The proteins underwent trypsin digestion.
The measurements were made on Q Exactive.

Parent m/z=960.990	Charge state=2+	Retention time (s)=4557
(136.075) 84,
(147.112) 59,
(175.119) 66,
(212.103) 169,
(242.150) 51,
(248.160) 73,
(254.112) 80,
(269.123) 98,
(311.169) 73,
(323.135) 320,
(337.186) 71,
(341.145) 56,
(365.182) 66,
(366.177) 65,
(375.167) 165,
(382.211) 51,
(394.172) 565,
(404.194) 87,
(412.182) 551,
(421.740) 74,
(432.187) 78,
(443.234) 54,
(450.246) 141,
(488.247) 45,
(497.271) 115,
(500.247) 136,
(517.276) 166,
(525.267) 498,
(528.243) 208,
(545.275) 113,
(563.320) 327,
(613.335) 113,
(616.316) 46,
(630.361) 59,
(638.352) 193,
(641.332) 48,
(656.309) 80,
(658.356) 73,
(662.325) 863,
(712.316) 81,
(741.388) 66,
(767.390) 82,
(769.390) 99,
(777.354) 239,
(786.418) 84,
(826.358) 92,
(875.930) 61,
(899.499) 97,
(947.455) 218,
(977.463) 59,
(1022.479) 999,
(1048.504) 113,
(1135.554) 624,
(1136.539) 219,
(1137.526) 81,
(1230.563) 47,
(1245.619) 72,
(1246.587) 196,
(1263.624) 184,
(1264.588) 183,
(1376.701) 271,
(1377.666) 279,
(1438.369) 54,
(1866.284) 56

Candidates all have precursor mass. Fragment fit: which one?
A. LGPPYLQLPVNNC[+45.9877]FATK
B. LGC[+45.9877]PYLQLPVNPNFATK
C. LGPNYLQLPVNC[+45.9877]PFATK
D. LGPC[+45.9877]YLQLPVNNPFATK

C, LGPNYLQLPVNC[+45.9877]PFATK. For the b and y ions, the match counts are 3 for A, 3 for B, 15 for C and 4 for D.

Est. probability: 99%
Peaks accounted for: 136.08: immonium Y, 147.11: y1, 248.16: y2, 269.12: internal GPN, 311.17: internal PVN, 365.18: b4-17, 375.17: internal PNY, 382.21: b4, 432.19: internal GPNY, 488.25: internal PNYL, 517.28: a5, 528.24: b5-17, 545.28: b5, 563.32: y5, 630.36: a6, 641.33: b6-17, 658.36: b6, 712.32: y6, 769.39: b7-17, 786.42: b7, 826.36: y7, 875.93: y15^2, 899.50: b8, 1022.48: y9, 1135.55: y10, 1245.62: y11-18, 1246.59: y11-17, 1263.62: y11, 1376.70: y12